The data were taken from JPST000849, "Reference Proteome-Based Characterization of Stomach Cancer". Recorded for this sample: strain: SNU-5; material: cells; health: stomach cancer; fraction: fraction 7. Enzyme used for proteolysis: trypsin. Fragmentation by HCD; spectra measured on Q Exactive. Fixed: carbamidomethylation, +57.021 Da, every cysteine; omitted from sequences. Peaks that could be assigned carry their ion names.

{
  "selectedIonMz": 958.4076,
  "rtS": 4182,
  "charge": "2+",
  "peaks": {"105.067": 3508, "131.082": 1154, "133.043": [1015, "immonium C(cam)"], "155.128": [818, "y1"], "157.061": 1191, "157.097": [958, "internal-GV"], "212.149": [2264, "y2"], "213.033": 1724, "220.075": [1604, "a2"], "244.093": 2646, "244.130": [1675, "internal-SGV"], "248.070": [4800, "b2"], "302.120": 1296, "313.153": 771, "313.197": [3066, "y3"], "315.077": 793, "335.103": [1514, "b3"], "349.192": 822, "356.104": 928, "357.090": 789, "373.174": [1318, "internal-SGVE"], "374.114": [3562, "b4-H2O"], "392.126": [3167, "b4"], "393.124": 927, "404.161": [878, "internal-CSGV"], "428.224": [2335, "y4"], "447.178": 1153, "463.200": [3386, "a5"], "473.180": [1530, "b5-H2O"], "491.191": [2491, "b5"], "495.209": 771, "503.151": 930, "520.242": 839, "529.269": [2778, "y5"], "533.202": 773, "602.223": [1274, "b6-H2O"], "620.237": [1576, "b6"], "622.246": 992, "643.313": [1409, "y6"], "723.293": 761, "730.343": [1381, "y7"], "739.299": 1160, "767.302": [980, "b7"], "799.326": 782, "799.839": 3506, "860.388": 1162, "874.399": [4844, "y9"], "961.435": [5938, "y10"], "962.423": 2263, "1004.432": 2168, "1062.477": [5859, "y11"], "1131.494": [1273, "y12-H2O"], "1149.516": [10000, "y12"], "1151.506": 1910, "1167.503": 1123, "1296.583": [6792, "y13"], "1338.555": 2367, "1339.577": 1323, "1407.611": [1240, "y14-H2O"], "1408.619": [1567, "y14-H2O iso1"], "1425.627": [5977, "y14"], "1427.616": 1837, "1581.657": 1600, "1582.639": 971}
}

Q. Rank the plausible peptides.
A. SCSGVEFSTSGSSNTDTGK(+8)
Confidence: 99%
Runners-up: -

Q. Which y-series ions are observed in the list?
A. y1, y2, y3, y4, y5, y6, y7, y9, y10, y11, y12, y13 and y14.

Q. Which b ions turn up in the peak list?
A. b2, b3, b4, b5, b6 and b7.

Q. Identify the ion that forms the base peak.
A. m/z 1149.516 is labelled y12, which refers to the last 12 residues (STSGSSNTDTGK), charge 1+.

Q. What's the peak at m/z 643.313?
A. For m/z 643.313, the assignment is y6: the last 6 residues (NTDTGK), charge 1+.